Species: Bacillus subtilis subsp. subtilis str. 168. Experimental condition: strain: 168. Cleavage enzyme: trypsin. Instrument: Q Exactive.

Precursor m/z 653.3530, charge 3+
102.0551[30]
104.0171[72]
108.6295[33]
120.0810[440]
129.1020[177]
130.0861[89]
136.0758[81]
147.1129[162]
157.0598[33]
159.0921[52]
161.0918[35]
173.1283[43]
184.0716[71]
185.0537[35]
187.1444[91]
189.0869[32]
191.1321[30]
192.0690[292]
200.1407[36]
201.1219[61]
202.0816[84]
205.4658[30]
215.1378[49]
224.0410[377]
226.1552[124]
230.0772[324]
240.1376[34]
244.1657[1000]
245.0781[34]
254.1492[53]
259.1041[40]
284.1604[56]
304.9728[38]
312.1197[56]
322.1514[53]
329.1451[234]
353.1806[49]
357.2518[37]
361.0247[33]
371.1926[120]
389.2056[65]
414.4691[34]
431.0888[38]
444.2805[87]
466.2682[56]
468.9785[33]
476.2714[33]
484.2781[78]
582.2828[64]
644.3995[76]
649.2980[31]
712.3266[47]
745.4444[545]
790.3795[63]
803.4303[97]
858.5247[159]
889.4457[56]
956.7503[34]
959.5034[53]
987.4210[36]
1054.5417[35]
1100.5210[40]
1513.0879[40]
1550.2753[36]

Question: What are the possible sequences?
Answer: NDVGTIESGNLITSISIPK
Reliability: confident

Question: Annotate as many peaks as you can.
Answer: Imm-E at 102.06, y1-18 at 129.10, y1-17 at 130.09, y1 at 147.11, internal TS-28 at 161.09, internal SI-28 at 173.13, internal TI-28 at 187.14, internal TS at 189.09, internal SI at 201.12, a2 at 202.08, internal TI at 215.14, y2-18 at 226.16, b2 at 230.08, y2 at 244.17, internal SGN at 259.10, b3-17 at 312.12, b3 at 329.15, y3 at 357.25, internal TSIS at 389.21, y4 at 444.28, b6-18 at 582.28, y6 at 644.40, y7 at 745.44, y8 at 858.52, b11 at 1100.52

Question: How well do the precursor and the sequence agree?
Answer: Theoretical m/z = 653.3529, thus error = +0.2 ppm.